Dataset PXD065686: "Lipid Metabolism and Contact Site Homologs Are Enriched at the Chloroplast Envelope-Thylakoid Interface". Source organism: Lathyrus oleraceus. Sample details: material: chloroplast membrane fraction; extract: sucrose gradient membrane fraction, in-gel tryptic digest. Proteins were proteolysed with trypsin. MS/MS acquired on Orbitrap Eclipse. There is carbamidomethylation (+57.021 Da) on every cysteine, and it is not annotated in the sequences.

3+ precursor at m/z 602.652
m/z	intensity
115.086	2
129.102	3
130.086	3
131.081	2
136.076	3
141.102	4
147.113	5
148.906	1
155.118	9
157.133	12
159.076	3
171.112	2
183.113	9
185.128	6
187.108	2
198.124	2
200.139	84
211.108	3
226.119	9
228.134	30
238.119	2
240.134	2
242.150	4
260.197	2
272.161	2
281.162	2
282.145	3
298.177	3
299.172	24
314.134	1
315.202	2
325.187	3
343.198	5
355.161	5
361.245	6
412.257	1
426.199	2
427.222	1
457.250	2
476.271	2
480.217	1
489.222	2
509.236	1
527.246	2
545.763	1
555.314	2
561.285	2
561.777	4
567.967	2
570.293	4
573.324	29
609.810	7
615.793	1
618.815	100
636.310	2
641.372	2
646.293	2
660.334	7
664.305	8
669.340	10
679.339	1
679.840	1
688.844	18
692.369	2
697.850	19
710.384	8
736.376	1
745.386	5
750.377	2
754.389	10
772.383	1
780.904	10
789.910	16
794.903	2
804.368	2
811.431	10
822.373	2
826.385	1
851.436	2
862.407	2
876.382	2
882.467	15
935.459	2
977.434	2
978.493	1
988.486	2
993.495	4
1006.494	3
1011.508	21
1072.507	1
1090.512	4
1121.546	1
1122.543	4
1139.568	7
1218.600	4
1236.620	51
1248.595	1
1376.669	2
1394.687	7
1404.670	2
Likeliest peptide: NIAIGTPQEATHPDTLK, 99%
Calculated monoisotopic mass: 1804.9319 Da
Explained intensity: 86%
Protein match: Probable aquaporin TIP-type (tip1-1, Q9XGG6)
Residues: 5-21
Ions assigned:
129.102 y(1)-H2O
130.086 y(1)-NH3
131.081 internal GT-CO
147.113 y(1)
157.133 internal IA-CO
159.076 internal GT
171.112 internal IG
185.128 internal IA
198.124 internal PQ-CO
200.139 a(2)
211.108 b(2)-NH3
226.119 internal PQ
228.134 b(2)
242.150 internal AIG
260.197 y(2)
272.161 internal IGT
281.162 b(3)-H2O
282.145 b(3)-NH3
299.172 b(3)
314.134 internal PDT
343.198 internal AIGT
355.161 internal PQE
361.245 y(3)
412.257 b(4)
426.199 internal PQEA
427.222 internal PDTL
476.271 y(4)
527.246 internal PQEAT
555.314 y(5)-H2O
561.285 y(10)-H2O++
561.777 y(10)-NH3++
570.293 y(10)++
573.324 y(5)
609.810 y(11)-H2O++
618.815 y(11)++
660.334 y(12)-H2O++
664.305 internal PQEATH
669.340 y(12)++
688.844 y(13)-H2O++
692.369 y(6)-H2O
697.850 y(13)++
710.384 y(6)
745.386 y(14)-H2O++
754.389 y(14)++
780.904 y(15)-H2O++
789.910 y(15)++
811.431 y(7)
882.467 y(8)
978.493 b(10)-NH3
993.495 y(9)-H2O
1011.508 y(9)
1122.543 y(10)-NH3
1139.568 y(10)
1236.620 y(11)
1376.669 y(13)-H2O
1394.687 y(13)